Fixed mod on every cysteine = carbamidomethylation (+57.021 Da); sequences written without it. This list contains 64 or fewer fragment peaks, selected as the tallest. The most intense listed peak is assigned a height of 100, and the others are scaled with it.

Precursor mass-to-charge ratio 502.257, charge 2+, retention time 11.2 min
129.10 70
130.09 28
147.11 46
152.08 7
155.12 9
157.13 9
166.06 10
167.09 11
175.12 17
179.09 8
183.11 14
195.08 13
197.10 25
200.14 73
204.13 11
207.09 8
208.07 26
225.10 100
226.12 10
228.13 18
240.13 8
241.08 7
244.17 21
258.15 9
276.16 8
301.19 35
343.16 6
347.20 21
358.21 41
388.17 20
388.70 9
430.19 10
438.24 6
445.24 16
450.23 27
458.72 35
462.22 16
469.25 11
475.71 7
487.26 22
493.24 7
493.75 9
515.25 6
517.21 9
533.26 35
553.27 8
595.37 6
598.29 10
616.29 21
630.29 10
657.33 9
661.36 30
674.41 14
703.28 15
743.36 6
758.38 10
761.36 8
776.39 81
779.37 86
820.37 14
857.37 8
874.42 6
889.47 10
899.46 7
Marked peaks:
147.11: y1
276.16: y2
347.20: y3
462.22: y4
533.26: y5
661.36: y6
776.39: y7
388.70: y7 2+
889.47: y8
445.24: y8 2+
228.13: b2
343.16: b3
657.33: b6
129.10: y1-H2O
130.09: y1-NH3
258.15: y2-H2O
515.25: y5-H2O
758.38: y7-H2O
200.14: a2
493.75: precursor-NH3 2+
430.19: int(DKAD)
Candidate sequences:
1) NLDKADAEK - confident
Elemental formula: C41H70N12O17
Share of listed intensity explained: 41%
Backbone bonds with an ion: 8 of 8
Source protein: Glucokinase regulatory protein (Gckr, Q91X44)
Location: 40-48
Organism: Mus musculus
Precursor neutral mass: 1002.499 Da
Order not fixed by the main ion series: none
Likely co-fragmented peptide: SHYEEGPGK, 2+, precursor 502.23. Ions: y2 204.13, b2 225.10, y3 301.19, y4 358.21, b3 388.17, y5 487.26, b4 517.21, b6 703.28, y7 779.37

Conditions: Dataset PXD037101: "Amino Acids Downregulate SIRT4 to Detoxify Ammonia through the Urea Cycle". Derived from Mus musculus. Sample conditions: material: liver; extract: carbamyl-lysine peptide immunoenrichment. Proteins were cut into peptides with trypsin. Spectra from Orbitrap Fusion Lumos, fragmentation method HCD.